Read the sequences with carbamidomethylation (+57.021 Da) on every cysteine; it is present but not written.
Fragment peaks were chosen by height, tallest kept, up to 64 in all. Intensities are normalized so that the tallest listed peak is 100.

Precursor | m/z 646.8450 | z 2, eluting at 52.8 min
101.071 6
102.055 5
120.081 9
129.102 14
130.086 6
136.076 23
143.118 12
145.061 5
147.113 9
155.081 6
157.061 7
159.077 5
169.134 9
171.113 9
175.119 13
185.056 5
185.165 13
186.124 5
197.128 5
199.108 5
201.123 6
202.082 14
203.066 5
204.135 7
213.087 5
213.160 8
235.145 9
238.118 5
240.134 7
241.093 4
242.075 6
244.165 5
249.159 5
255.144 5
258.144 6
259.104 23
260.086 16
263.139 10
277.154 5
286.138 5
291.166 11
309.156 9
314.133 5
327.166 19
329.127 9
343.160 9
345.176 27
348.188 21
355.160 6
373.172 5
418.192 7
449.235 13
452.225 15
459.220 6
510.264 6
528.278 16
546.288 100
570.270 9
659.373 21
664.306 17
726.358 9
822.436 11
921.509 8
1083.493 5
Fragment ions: y1 +K (147.113), y2 +G (204.135), y3 +S (291.166), y4 +G (348.188), y5 +T (449.235), y6 +P (546.288), y7 +L (659.373), y8 +Y (822.436), y9 +V (921.509), b2 +SN (202.082), b3 +G (259.104), y1-H2O (129.102), y1-NH3 (130.086), y2-H2O (186.124), y6-H2O (528.278), b2-NH3 (185.056), b3-H2O (241.093), b3-NH3 (242.075), b4-NH3 (355.160), GI-CO internal (143.118), GS internal (145.061), TG internal (159.077), GI internal (171.113), IV-CO internal (185.165), PT internal (199.108), IV internal (213.160), VY-CO internal (235.145), YL-CO internal (249.159), VY internal (263.139), YL internal (277.154), PTGS internal (343.160), immonium Y (136.076)
Candidate sequences:
1. SNGIVYLPTGSGK, probability 99%
Mods: none
Chemical formula: C57H93N15O19
Matched intensity: 60%
Precursor neutral mass: 1291.675 Da
Residues the ladder does not order: S1-N2

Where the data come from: Organism: Drosophila melanogaster. Pull-down of protein complexes from Drosophila adult head lysates with GFP-Trap agarose or GST antibody plus Protein A/G agarose; trypsin digestion; LC-MS/MS on Q Exactive; searched against UniProt Drosophila proteins. The peptides result from digestion with trypsin. Spectra were acquired by HCD fragmentation; the instrument was Q Exactive.